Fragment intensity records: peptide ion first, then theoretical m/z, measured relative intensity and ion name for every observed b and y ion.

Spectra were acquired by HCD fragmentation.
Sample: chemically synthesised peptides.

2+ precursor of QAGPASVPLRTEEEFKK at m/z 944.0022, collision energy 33
• 147.113 2830 y1
• 200.103 1774 b2
• 257.124 1049 b3
• 275.208 4131 y2
• 422.276 2568 y3
• 425.214 715 b5
• 512.246 618 b6
• 551.319 1008 y4
• 680.361 969 y5
• 815.944 1168 y14^2
• 844.454 5107 y15^2
• 870.949 1792 b16^2
• 879.973 1584 y16^2
• 1207.643 652 b12
• 1276.690 10000 y10
• 1336.686 804 b13
• 1375.758 1609 y11
• 1462.790 1873 y12
• 1465.728 3032 b14
• 1612.797 2651 b15
• 1630.880 961 y14
• 1687.901 2173 y15

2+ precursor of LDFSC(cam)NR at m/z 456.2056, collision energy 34
• 175.119 2067 y1
• 229.118 2498 b2
• 268.616 142 y4^2
• 289.162 854 y2
• 342.150 186 y5^2
• 449.193 2067 y3
• 536.225 6875 y4
• 683.293 10000 y5
• 798.320 6943 y6

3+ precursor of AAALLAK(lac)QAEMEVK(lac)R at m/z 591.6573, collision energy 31
• 143.081 4639 b2
• 175.119 5635 y1
• 188.121 116 y2^2
• 214.119 4624 b3
• 237.655 97 y3^2
• 302.177 370 y4^2
• 327.203 1384 b4
• 356.224 270 b7^2
• 367.697 577 y5^2
• 375.235 1627 y2
• 432.218 452 y6^2
• 440.287 1176 b5
• 474.303 2542 y3
• 511.324 1177 b6
• 520.293 262 b10^2
• 531.766 658 y8^2
• 603.346 3291 y4
• 631.824 878 y9^2
• 711.440 856 b7
• 723.885 272 y11^2
• 734.387 4299 y5
• 839.499 584 b8
• 851.464 29 y14^2
• 863.429 2998 y6
• 910.536 210 b9
• 934.466 10000 y7
• 1039.578 108 b10
• 1062.525 1490 y8
• 1170.619 132 b11
• 1262.641 25 y9
• 1333.678 201 y10

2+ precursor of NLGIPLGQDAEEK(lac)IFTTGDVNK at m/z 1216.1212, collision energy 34
• 147.113 406 y1
• 228.134 10000 b2
• 261.156 1417 y2
• 285.156 5688 b3
• 360.224 558 y3
• 398.240 185 b4
• 475.251 373 y4
• 532.273 954 y5
• 633.320 1208 y6
• 734.368 945 y7
• 881.436 2119 y8
• 994.520 832 y9
• 1194.636 676 y10
• 1323.679 280 y11
• 1452.722 264 y12
• 1523.759 318 y13
• 1638.786 201 y14

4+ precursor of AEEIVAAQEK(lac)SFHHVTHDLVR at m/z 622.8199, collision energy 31
• 175.119 8701 y1
• 201.087 9619 b2
• 274.187 123 y2
• 320.182 907 y5^2
• 330.130 4045 b3
• 370.706 117 y6^2
• 387.271 534 y3
• 420.240 283 y7^2
• 443.214 1094 b4
• 449.902 308 y11^3
• 488.770 118 y8^2
• 502.298 205 y4
• 542.282 1077 b5
• 557.299 1049 y9^2
• 559.622 260 y13^3
• 614.806 2025 b11^2
• 625.987 600 y15^3
• 639.357 698 y5
• 649.666 1055 y16^3
• 674.349 10000 y11^2
• 682.689 1786 y17^3
• 684.356 107 b7
• 720.383 554 y18^3
• 739.031 889 b19^3
• 740.405 1132 y6
• 763.398 222 y19^3
• 774.408 1428 y12^2
• 806.412 72 y20^3
• 825.400 626 b14^2
• 838.929 2363 y13^2
• 902.958 2776 y14^2
• 938.477 3218 y15^2
• 941.457 518 b9
• 973.995 3352 y16^2
• 976.532 702 y8
• 1023.529 1270 y17^2
• 1113.591 83 y9
• 1228.606 84 b11
• 1260.660 315 y10
• 1347.692 120 y11
• 1512.733 72 b13
• 1676.850 68 y13

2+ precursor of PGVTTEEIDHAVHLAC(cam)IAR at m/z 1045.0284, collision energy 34
• 155.081 5015 b2
• 175.119 6016 y1
• 246.156 1667 y2
• 254.150 2896 b3
• 355.198 2484 b4
• 359.240 841 y3
• 456.245 940 b5
• 519.271 1886 y4
• 585.288 1718 b6
• 590.308 4695 y5
• 703.392 3433 y6
• 714.330 3281 b7
• 752.888 936 y13^2
• 827.415 1241 b8
• 840.451 7153 y7
• 867.933 892 y15^2
• 918.457 1803 y16^2
• 939.519 5176 y8
• 942.441 2426 b9
• 1010.556 6479 y9
• 1079.500 1748 b10
• 1147.615 10000 y10
• 1150.537 3916 b11
• 1249.606 1919 b12
• 1262.642 7847 y11
• 1375.726 3154 y12
• 1386.665 1342 b13
• 1504.769 2998 y13
• 1633.812 1777 y14

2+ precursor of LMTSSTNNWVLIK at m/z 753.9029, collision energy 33
• 147.113 10000 y1
• 245.132 7656 b2
• 260.197 5674 y2
• 346.180 2250 b3
• 373.281 4705 y3
• 472.349 3369 y4
• 658.429 1755 y5
• 772.472 1425 y6
• 886.515 1823 y7
• 987.562 3147 y8
• 1074.594 3420 y9
• 1161.626 4177 y10
• 1262.674 4961 y11

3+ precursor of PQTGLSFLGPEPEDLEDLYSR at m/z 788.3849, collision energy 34
• 175.119 1752 y1
• 226.119 2065 b2
• 262.151 900 y2
• 327.166 1406 b3
• 384.188 931 b4
• 425.214 1238 y3
• 497.272 1157 b5
• 538.298 3230 y4
• 584.304 867 b6
• 618.791 3840 y10^2
• 653.325 2299 y5
• 731.372 1475 b7
• 731.838 212 y12^2
• 760.349 213 y13^2
• 782.368 2915 y6
• 844.456 708 b8
• 895.452 2698 y7
• 901.478 672 b9
• 1010.479 4470 y8
• 1127.573 700 b11
• 1139.521 2034 y9
• 1236.574 10000 y10
• 1365.617 641 y11
• 1462.670 663 y12
• 1519.691 828 y13

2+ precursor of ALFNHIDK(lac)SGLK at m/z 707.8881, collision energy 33
• 147.113 7944 y1
• 185.128 6118 b2
• 260.197 1696 y2
• 317.218 3281 y3
• 332.197 1456 b3
• 404.250 3872 y4
• 485.272 5444 y8^2
• 542.293 5254 y9^2
• 583.299 3062 b5
• 604.366 5532 y5
• 615.828 4995 y10^2
• 672.370 1727 y11^2
• 696.383 2488 b6
• 719.393 10000 y6
• 811.410 2346 b7
• 832.477 9580 y7
• 969.536 8564 y8
• 1011.526 2196 b8
• 1083.579 4854 y9
• 1155.579 2864 b10
• 1230.648 3494 y10
• 1268.663 775 b11

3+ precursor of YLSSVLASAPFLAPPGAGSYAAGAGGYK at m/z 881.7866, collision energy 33
• 147.113 3428 y1
• 277.155 1147 b2
• 310.176 698 y2
• 312.161 530 y7^2
• 424.219 1035 y4
• 552.278 1625 y6
• 613.794 2527 y14^2
• 623.315 1313 y7
• 662.320 10000 y15^2
• 694.352 1381 y8
• 857.415 843 y9
• 1001.469 1199 y11
• 1129.527 2023 y13
• 1226.580 3562 y14
• 1323.633 3586 y15

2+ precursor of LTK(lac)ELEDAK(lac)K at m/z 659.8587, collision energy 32
• 147.113 3574 y1
• 215.139 3059 b2
• 347.229 2993 y2
• 415.255 1447 b3
• 418.266 3765 y3
• 451.229 48 b7^2
• 533.293 3989 y4
• 544.298 1938 b4
• 552.793 4429 y8^2
• 603.317 3005 y9^2
• 657.382 116 b5
• 662.336 4524 y5
• 775.420 8242 y6
• 786.424 419 b6
• 901.451 205 b7
• 904.462 10000 y7
• 972.488 82 b8
• 1104.578 5371 y8
• 1205.626 1165 y9

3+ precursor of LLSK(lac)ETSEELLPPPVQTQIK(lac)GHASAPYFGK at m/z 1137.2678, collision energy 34
• 147.113 778 y1
• 227.175 522 b2
• 314.207 923 b3
• 351.203 2048 y3
• 611.319 3367 y5
• 643.366 562 b5
• 682.356 709 y6
• 769.388 948 y7
• 840.425 1348 y8
• 977.484 1709 y9
• 999.526 3420 y18^2
• 1034.505 1371 y10
• 1048.052 10000 y19^2
• 1089.531 1268 b9
• 1234.621 1205 y11